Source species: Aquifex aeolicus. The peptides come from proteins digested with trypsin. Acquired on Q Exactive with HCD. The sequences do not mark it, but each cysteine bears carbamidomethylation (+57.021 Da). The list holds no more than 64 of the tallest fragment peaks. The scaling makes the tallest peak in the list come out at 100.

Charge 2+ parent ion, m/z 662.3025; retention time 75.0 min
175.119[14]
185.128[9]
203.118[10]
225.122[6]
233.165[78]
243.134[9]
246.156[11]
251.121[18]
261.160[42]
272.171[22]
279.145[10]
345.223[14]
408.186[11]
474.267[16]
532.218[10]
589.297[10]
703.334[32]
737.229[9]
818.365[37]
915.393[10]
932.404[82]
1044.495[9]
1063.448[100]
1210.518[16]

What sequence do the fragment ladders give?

The neutral mass calculated from the precursor m/z 662.3025 and charge 2+ is 1322.590 Da.

We read the y series from the C-terminus, starting from water plus a proton (19.018):
y1 175.119: +156.101 = R
y2 246.156: +71.037 = A
y3 345.223: +99.067 = V
y4 474.267: +129.044 = E
y5 589.297: +115.030 = D
y6 703.334: +114.037 = N
y7 818.365: +115.031 = D
y8 932.404: +114.039 = N
y9 1063.448: +131.044 = M
y10 1210.518: +147.070 = F
From the final y ion to the full peptide (MH+): 113.08 = L/I

Sequence matched: LFMNDNDEVAR (theoretical mass 1322.593 Da). Telling L from I takes more than these masses.

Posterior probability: 99%
Ion assignments:
1063.45 → y9
932.40 → y8
233.17 → a2
261.16 → b2
818.37 → y7
703.33 → y6
474.27 → y4
1210.52 → y10
175.12 → y1
345.22 → y3
246.16 → y2
589.30 → y5